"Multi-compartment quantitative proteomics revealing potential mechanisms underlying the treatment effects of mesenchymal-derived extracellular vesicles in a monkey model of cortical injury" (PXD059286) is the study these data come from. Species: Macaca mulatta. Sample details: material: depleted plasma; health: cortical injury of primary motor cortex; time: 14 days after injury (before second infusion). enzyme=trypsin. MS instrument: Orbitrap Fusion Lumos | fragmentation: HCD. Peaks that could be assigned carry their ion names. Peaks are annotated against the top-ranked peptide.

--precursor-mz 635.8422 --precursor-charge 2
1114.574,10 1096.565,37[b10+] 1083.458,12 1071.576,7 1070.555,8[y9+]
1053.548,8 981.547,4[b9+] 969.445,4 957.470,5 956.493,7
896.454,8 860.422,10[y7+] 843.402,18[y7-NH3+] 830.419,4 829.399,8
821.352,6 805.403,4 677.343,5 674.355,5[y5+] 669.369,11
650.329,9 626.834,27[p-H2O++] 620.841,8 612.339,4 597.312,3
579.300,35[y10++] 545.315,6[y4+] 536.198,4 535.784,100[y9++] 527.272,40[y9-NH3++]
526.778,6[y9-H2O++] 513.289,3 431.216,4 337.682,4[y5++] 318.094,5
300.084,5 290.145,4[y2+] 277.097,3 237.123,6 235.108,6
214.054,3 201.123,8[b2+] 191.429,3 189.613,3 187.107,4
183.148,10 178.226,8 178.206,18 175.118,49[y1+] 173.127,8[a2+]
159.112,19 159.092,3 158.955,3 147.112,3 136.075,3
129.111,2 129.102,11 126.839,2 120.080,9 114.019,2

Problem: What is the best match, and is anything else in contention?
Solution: LSPLGEEVRDR
Reliability: firm